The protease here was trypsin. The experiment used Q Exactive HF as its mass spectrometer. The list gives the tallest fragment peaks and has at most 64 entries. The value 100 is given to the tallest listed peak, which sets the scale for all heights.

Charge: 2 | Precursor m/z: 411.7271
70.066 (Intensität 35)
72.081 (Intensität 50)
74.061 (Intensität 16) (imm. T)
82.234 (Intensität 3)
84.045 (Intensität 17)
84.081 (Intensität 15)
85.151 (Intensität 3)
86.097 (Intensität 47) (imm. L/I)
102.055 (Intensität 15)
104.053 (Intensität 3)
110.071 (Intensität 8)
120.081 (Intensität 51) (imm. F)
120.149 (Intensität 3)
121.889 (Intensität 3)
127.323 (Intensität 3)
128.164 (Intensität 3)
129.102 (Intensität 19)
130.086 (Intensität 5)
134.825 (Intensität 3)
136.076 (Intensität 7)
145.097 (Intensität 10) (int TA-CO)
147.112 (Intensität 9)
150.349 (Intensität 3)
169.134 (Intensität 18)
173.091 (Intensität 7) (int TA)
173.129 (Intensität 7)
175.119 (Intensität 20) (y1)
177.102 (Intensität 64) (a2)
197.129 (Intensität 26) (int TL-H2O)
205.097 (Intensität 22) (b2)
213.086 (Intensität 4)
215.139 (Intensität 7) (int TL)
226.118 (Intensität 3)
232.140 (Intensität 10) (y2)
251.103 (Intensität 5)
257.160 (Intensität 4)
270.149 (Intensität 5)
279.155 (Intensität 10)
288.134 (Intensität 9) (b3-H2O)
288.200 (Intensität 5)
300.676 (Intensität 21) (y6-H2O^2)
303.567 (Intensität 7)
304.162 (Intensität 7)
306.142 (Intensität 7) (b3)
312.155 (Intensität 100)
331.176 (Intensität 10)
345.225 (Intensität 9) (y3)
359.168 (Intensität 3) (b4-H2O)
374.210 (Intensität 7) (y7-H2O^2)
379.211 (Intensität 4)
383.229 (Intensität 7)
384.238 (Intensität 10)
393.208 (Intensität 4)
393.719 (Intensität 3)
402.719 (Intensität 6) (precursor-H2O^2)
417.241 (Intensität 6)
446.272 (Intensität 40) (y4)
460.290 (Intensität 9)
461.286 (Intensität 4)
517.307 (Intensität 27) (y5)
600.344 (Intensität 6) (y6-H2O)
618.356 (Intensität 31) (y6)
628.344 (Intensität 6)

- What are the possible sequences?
  GFTATLGR
Match probability: 0.99

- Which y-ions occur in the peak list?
  y1, y2, y3, y4, y5 and y6.

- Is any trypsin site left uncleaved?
  Missed cleavages: none.

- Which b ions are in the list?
  b2 and b3.

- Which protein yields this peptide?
  Mitochondrial 2-oxodicarboxylate carrier (SLC25A21, A0JN87), residues 171 to 178.